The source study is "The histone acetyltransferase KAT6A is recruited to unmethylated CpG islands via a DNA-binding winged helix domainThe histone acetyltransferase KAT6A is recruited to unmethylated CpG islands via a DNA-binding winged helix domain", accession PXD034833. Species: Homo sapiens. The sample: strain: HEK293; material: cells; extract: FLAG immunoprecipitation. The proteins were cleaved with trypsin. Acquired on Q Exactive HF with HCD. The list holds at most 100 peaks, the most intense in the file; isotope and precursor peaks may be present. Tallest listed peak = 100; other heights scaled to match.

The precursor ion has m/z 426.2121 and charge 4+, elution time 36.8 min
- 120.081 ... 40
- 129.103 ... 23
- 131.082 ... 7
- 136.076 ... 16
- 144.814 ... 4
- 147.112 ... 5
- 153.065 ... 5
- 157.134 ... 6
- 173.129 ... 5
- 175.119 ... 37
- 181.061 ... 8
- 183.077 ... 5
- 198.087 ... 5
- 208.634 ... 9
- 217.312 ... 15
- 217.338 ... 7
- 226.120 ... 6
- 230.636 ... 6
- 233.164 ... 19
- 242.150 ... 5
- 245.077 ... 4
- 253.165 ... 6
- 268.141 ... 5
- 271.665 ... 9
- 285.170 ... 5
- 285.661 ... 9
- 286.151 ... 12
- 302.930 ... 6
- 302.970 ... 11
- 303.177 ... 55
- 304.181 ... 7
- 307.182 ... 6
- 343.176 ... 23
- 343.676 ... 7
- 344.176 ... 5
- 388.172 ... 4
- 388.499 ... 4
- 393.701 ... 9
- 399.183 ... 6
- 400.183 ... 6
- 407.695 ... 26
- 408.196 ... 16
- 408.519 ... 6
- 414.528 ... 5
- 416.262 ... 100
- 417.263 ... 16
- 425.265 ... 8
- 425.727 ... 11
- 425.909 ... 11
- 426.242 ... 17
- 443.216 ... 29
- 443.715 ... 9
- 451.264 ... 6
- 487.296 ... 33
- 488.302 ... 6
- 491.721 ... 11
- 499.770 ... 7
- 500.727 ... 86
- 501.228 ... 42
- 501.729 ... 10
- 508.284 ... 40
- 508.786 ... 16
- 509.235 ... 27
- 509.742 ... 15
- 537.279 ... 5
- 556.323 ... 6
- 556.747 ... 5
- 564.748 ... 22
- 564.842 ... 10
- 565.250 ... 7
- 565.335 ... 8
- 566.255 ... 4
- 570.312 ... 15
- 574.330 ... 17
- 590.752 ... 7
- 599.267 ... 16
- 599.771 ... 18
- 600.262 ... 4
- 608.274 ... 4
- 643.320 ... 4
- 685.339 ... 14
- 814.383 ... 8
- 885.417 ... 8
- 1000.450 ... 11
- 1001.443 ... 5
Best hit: LRYHDEADQSALQR
Estimated probability: 99%
Mods: none | Explained intensity: 62% | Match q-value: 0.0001 | Protein's organism: Homo sapiens | Precursor neutral mass: 1700.819 Da | Order not fixed by the main ion series: L1-H4
Assigned peaks: 136.076 Y immonium, 175.119 y1, 208.634 y3^2+, 242.150 int(LQ), 245.077 int(DE), 253.165 b2-NH3, 285.661 b4^2+, 286.151 y2-NH3, 303.177 y2, 304.181 y2 isotope, 343.176 b5^2+, 343.676 b5^2+ isotope, 344.176 b5^2+ 2nd isotope, 399.183 b6-NH3^2+, 407.695 b6^2+, 408.196 b6^2+ isotope, 416.262 y3, 417.263 y3 isotope, 443.216 b7^2+, 443.715 b7^2+ isotope, 487.296 y4, 488.302 y4 isotope, 491.721 b8-H2O^2+, 500.727 b8^2+, 501.228 b8^2+ isotope, 501.729 b8^2+ 2nd isotope, 556.323 y5-H2O, 564.748 b9^2+, 565.250 b9^2+ isotope, 570.312 b4, 574.330 y5, 599.267 b10-H2O^2+, 599.771 b10-H2O^2+ isotope, 608.274 b10^2+, 685.339 b5, 814.383 b6, 885.417 b7, 1000.450 b8